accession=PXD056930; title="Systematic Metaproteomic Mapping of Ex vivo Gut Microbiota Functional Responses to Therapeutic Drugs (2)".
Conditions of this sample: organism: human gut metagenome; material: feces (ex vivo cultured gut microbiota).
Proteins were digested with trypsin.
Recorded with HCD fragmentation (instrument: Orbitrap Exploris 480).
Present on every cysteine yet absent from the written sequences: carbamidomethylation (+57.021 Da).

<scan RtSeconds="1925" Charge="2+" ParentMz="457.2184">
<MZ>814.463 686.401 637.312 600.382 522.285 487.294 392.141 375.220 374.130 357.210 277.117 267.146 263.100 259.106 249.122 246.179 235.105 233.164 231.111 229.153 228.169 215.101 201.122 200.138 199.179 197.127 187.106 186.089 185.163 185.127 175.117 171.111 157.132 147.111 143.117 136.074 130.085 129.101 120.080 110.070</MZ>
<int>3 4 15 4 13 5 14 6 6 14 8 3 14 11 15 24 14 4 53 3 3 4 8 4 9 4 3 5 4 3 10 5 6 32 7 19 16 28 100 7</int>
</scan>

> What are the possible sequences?
1. EFDFEVK (99%)

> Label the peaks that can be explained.
120.080 (imm F), 129.101 (y1-18), 130.085 (y1-17), 147.111 (y1), 228.169 (y2-18), 229.153 (y2-17), 235.105 (internal-FD-28), 246.179 (y2), 249.122 (a2), 259.106 (b2-18), 263.100 (internal-FD), 277.117 (b2), 357.210 (y3-18), 374.130 (b3-18), 375.220 (y3), 392.141 (b3), 522.285 (y4), 637.312 (y5)

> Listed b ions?
b2 and b3.

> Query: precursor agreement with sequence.
The calculated m/z comes out at 457.2187, for an error of -0.7 ppm.

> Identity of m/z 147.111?
mz=147.111; ion=y1; description=the last residue (K), charge 1+

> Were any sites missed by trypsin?
No, none.